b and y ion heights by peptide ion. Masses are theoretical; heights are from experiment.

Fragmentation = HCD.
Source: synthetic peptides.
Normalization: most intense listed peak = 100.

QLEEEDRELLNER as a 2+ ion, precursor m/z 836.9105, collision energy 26
175.119 75 y1
242.150 17 b2
304.162 8 y2
465.262 100 y7^2
522.775 39 y8^2
587.297 35 y9^2
644.373 29 y5
651.818 68 y10^2
716.339 34 y11^2
744.305 36 b6
773.415 14 y6
929.516 60 y7
1029.448 27 b8
1044.543 11 y8
1498.702 42 b12

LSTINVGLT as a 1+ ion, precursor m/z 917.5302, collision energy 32
302.171 98 b3
415.255 34 b4
503.282 49 y5
529.298 63 b5
628.366 100 b6
685.388 49 b7

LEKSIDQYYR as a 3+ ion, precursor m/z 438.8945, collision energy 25
175.119 19 y1
243.134 22 b2
251.126 7 y3^2
315.156 3 y4^2
338.182 70 y2
343.690 19 b6^2
371.229 3 b3
372.669 3 y5^2
407.719 5 b7^2
458.261 8 b4
501.246 100 y3
536.775 92 y8^2
571.345 6 b5
601.296 90 y9^2
629.304 51 y4
686.372 16 b6
744.331 27 y5
814.430 7 b7
857.415 8 y6
944.447 32 y7

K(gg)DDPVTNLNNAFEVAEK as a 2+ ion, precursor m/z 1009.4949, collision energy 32
147.113 25 y1
276.155 22 y2
347.193 70 y3
358.172 33 b2
446.261 49 y4
473.199 100 b3
575.304 38 y5
648.813 6 b11^2
669.320 51 b5
722.372 29 y6
770.368 22 b6
773.399 12 y14^2
793.409 18 y7
884.411 9 b7
907.452 19 y8
997.495 13 b8
1021.495 57 y9
1134.579 37 y10
1248.622 45 y11
1296.618 7 b11
1349.670 70 y12
1448.738 6 y13
1545.791 43 y14
1660.818 12 y15

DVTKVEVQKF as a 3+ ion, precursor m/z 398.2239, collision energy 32
166.086 49 y1
215.103 38 b2
294.181 100 y2
316.150 2 b3
386.216 2 b7^2
422.240 35 y3
439.261 29 y7^2
444.245 3 b4
489.785 44 y8^2
521.308 36 y4
539.319 9 y9^2
543.314 6 b5
650.351 44 y5
672.356 8 b6
749.419 90 y6
877.514 5 y7